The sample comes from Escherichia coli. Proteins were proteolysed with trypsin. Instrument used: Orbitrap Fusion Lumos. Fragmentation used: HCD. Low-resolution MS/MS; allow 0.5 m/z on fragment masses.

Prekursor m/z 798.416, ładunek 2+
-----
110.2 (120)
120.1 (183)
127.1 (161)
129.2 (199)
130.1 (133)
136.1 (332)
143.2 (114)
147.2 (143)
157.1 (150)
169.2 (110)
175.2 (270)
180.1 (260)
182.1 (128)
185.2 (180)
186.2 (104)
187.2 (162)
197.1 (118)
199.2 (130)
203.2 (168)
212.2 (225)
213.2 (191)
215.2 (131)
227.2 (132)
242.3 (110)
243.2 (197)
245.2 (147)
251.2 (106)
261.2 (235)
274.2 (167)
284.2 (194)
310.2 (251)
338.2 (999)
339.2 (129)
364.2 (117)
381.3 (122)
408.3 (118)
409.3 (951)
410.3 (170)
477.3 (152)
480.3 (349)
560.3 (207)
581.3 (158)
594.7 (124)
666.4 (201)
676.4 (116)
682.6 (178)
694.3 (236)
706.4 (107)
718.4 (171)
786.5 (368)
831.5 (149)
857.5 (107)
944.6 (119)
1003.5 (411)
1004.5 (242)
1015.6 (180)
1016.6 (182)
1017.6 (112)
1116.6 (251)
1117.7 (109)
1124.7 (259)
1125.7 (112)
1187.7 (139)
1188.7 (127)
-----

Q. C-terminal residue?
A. Lysine, symbol K.

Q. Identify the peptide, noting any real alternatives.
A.
  [Gln->pyro-Glu]-QLLAALGC[Carbamidomethyl]PEHLYK (almost certain)

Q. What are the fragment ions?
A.
- imm(H), 110.2
- y1-H2O, 129.2
- imm(Y), 136.1
- y1, 147.2
- a2, 197.1
- y2 or a3, 310.2
- b3, 338.2
- a4, 381.3
- b4, 409.3
- b4 13C, 410.3
- b5, 480.3
- y4, 560.3
- y6, 786.5
- y8, 1003.5
- y8 13C, 1004.5
- y9, 1116.6
- y9 13C, 1117.7
- y10, 1187.7
- y10 13C, 1188.7